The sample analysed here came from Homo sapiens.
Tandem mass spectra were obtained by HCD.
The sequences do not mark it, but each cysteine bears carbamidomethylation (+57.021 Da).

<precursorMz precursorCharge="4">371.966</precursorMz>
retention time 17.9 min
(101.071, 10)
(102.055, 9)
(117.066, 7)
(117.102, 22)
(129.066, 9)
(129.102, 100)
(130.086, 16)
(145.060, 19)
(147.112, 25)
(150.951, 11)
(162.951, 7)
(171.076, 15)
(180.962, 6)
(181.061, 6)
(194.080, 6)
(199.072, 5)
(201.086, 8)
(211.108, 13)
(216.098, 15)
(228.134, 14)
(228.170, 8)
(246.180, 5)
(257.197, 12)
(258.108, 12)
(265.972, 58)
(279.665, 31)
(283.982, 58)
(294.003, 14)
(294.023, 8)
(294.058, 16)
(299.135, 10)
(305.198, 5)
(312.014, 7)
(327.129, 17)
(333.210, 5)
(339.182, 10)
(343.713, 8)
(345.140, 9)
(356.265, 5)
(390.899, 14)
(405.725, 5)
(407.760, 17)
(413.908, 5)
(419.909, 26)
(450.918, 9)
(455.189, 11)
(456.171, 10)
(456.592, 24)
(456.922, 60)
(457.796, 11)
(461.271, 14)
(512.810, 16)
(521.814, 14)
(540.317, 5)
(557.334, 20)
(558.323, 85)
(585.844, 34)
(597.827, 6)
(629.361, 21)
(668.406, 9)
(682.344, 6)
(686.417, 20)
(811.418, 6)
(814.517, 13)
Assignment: VQSGAEVKKPGASVK (confidence 99%)
Calculated monoisotopic mass: 1483.8358 Da
Bond coverage: 12 of 14
Measured neutral mass: 1483.835 Da
Peaks accounted for:
129.102	y1-18
558.323	y6
585.844	y12^2
279.665	y6^2
419.909	y13^3
147.112	y1
629.361	y13^2
557.334	y11^2
686.417	y7
407.760	y8^2
512.810	y10-18^2
130.086	y1-17
216.098	int. SGA
521.814	y10^2
228.134	b2
461.271	y5
390.899	y12^3
814.517	y8
211.108	b2-17
258.108	int. GAE
101.071	immonium Q
668.406	y7-18
345.140	int. SGAE
102.055	immonium E
228.170	y2-18
343.713	y7^2
333.210	y3
305.198	y9^3
246.180	y2
356.265	int. VKK
540.317	y6-18